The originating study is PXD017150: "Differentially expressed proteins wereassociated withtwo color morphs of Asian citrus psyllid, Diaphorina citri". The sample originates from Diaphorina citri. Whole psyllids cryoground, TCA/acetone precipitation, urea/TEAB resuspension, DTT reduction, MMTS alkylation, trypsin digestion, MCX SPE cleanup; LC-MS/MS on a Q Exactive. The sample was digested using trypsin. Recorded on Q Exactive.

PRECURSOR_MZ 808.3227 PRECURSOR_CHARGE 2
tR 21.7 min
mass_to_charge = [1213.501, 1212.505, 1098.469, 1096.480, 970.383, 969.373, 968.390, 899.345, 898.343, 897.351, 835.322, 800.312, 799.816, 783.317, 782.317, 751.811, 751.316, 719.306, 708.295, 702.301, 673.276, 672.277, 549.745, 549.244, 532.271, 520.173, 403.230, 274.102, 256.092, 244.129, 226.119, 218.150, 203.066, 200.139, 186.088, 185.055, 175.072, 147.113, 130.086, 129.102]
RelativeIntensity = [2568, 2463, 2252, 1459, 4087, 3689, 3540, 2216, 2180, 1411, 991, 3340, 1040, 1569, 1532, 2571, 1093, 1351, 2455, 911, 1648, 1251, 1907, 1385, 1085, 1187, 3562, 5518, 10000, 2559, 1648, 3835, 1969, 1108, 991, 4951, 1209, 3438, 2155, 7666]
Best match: DSAMDKADTC(+45.99)EGQAK (high, 99%)
PTMs: methylthio (MMTS) blocking on C10
Monoisotopic mass: 1614.6324 Da
Matched intensity: 60%
Bond coverage: 10 of 14
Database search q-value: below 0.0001
From protein: Tropomyosin-1 isoform X1 (LOC103507752, A0A1S4EA30)
Taxon: Diaphorina citri
Precursor neutral mass: 1614.631 Da
Order not shown by the fragments: D1-S2, M4-D5, T9-C10, G12-Q13
Marked peaks: y1-H2O = 129.10 | y1-NH3 = 130.09 | y1 = 147.11 | a2 = 175.07 | b2-H2O = 185.06 | internal GQ = 186.09 | y2-H2O = 200.14 | b2 = 203.07 | y2 = 218.15 | internal DK = 244.13 | b3-H2O = 256.09 | b3 = 274.10 | y4 = 403.23 | b5 = 520.17 | y5 = 532.27 | b7 = 719.31 | y7 = 782.32 | precursor-NH3^2+ = 799.82 | y8 = 897.35 | y9 = 968.39 | y10 = 1096.48